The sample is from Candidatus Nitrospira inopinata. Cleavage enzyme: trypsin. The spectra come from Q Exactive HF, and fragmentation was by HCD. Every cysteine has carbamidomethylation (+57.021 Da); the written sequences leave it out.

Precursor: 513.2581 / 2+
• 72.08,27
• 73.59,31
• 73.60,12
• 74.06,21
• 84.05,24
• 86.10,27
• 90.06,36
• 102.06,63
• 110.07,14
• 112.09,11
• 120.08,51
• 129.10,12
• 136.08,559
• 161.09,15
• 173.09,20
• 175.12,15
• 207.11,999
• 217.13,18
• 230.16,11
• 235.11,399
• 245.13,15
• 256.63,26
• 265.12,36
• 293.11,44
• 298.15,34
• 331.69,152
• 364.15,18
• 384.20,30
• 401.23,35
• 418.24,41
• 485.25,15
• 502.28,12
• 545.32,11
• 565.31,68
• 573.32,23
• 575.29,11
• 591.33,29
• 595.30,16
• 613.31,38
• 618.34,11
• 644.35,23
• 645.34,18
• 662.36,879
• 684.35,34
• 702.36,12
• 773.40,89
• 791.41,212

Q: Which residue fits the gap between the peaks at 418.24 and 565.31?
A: The step is 147.07; phenylalanine (F) has residue mass 147.07 and matches it.

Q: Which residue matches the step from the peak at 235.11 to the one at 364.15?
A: It works out to 129.04, which fits glutamate (E) (residue mass 129.04).

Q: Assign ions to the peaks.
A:
74.06  imm(T)
84.05  imm(E-H2O)
90.06  y1
102.06  imm(E)
112.09  imm(R-NH3)
120.08  imm(F)
136.08  imm(Y)
161.09  y2
173.09  internal TA
207.11  a2
217.13  internal PF-CO
235.11  b2
245.13  internal PF
265.12  internal YE-CO
293.11  internal YE
331.69  y6 2+
364.15  b3
401.23  internal PFR
418.24  y4
502.28  internal PFRT
565.31  y5
573.32  internal PFRTA
644.35  y6-H2O
645.34  y6-NH3
662.36  y6
773.40  y7-H2O
791.41  y7

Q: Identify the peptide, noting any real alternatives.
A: AYEPFRTAA 0.99

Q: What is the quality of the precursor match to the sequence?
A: The error is +3.8 ppm, given a calculated m/z of 513.2562.

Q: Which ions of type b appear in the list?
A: b2 and b3.

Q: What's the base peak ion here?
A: m/z 207.11 is due to a2, that is, the first 2 residues (AY), charge 1+, minus CO.

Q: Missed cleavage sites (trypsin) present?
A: The peptide has 1, after R6.